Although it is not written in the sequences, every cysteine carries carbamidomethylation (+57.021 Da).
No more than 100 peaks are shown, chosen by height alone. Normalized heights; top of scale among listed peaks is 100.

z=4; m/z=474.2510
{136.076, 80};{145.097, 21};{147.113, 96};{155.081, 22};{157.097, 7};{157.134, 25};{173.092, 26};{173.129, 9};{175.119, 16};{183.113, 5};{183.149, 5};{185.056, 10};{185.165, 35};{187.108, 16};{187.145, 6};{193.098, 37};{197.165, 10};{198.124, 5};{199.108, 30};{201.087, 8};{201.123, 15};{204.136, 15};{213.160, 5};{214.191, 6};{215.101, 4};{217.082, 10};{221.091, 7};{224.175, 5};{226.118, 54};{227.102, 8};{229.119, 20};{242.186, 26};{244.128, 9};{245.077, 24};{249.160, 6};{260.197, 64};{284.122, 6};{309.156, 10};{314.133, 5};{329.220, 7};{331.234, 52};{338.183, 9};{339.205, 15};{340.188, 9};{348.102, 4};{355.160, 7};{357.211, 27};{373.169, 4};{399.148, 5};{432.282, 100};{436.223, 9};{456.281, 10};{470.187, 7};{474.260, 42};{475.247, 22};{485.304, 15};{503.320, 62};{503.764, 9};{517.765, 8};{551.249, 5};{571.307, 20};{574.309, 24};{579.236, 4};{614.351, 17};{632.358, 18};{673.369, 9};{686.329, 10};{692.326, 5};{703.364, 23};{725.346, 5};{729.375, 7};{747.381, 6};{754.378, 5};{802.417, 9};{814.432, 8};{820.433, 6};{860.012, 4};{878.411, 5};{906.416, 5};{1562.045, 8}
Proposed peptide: KLDVDDKGYIDEATAIK
Confidence in the match: almost certain
Elemental formula: C83H136N20O30 | Monoisotopic mass: 1892.9731 Da | Error: +0.9 ppm | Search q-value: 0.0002 | Source protein: Fimbrin (BJF96_g999, A0A2J8DWM2) | Location: 27-43 | Observed mass: 1892.975 Da
Annotated peaks: 432.282 (y4+), 147.113 (y1+), 136.076 (Imm-Y), 260.197 (y2+), 503.320 (y5+), 331.234 (y3+), 193.098 (internal-GY-CO), 357.211 (b3+), 242.186 (b2+), 173.092 (internal-AT), 245.077 (internal-DE), 574.309 (b10++), 155.081 (internal-AT-H2O), 145.097 (internal-AT-CO), 229.119 (internal-LD), 571.307 (b5+), 632.358 (y6+), 614.351 (y6-H2O+), 187.108 (internal-DV-CO), 201.123 (internal-LD-CO), 485.304 (y5-H2O+), 339.205 (b3-H2O+), 456.281 (b4+), 686.329 (b6+), 217.082 (internal-DE-CO), 340.188 (b3-NH3+), 244.128 (internal-DK), 436.223 (b8++), 503.764 (y9-NH3++), 517.765 (b9++), 201.087 (internal-EA), 814.432 (b7+), 729.375 (y7-H2O+), 329.220 (a3+), 221.091 (internal-GY), 747.381 (y7+), 214.191 (a2+), 224.175 (b2-H2O+), 373.169 (internal-EATA), 215.101 (internal-DV)

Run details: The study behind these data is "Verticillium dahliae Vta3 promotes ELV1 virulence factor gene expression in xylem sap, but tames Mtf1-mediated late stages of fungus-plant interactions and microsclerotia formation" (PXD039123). The sample under study is from Verticillium dahliae JR2. The protein sample was treated with trypsin for digestion. The spectra were recorded on Q Exactive HF. Fragments with a clear isotope pattern were recalculated as singly charged ions.